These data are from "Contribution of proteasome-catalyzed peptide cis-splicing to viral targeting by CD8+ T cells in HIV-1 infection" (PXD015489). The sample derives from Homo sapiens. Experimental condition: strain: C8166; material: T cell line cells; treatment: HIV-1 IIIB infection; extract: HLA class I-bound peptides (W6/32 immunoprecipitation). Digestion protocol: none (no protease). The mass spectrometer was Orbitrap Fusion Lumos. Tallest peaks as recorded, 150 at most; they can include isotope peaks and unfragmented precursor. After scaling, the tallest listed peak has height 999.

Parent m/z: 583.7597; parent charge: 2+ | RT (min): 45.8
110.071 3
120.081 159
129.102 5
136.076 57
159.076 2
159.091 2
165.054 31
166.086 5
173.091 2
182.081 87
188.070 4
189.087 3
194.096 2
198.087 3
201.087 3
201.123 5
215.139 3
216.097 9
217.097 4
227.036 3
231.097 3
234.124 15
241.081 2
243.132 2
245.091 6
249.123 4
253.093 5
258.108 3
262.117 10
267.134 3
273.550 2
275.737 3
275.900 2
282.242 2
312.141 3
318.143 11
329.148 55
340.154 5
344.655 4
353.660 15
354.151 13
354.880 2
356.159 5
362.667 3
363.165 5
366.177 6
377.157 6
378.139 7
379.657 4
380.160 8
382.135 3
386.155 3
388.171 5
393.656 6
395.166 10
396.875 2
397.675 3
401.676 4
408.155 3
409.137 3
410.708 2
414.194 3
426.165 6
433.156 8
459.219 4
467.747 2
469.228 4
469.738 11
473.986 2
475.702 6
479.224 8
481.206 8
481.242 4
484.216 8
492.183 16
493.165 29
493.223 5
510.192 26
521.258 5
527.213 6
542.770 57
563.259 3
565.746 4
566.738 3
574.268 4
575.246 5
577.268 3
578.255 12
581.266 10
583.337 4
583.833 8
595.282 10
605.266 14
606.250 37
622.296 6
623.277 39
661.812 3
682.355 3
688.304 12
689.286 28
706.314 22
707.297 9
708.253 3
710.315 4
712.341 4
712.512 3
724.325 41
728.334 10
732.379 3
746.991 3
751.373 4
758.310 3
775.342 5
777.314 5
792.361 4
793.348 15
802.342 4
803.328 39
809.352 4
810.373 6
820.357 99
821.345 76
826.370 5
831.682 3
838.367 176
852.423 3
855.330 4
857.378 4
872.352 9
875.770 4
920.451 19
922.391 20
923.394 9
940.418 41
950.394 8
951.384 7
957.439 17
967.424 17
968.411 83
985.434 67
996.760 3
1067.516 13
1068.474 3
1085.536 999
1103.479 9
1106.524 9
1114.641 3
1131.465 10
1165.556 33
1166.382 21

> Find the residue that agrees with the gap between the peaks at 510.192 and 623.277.
Delta = 113.085; match: leucine or isoleucine (L/I) (residue mass 113.084).

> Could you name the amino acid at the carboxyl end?
Y = tyrosine.

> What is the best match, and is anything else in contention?
QEHDITNFY (99%)

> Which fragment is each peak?
mz,ion
110.071,imm(H)
120.081,imm(F)
136.076,imm(Y)
182.081,y1
198.087,int(TN-H2O)
215.139,int(IT)
216.097,int(TN)
234.124,int(NF-CO)
241.081,b2-NH3
253.093,int(HD)
258.108,b2
262.117,int(NF)
312.141,b5^2
329.148,y2
353.660,b6-H2O^2
354.151,b6-NH3^2
362.667,b6^2
363.165,int(TNF)
366.177,int(HDI)
377.157,b3-H2O
378.139,b3-NH3
382.135,int(EHD)
395.166,b3
426.165,y3-NH3
484.216,b8-H2O^2
492.183,b4-H2O
493.165,b4-NH3
493.223,b8^2
510.192,b4
527.213,y4-NH3
575.246,precursor-NH3^2
595.282,a5
605.266,b5-H2O
606.250,b5-NH3
623.277,b5
706.314,b6-H2O
707.297,b6-NH3
724.325,b6
810.373,a7
820.357,b7-H2O
821.345,b7-NH3
838.367,b7
957.439,a8
967.424,b8-H2O
968.411,b8-NH3
985.434,b8

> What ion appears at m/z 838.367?
At m/z 838.367 the ion is b7, which denotes the first 7 residues (QEHDITN), charge 1+.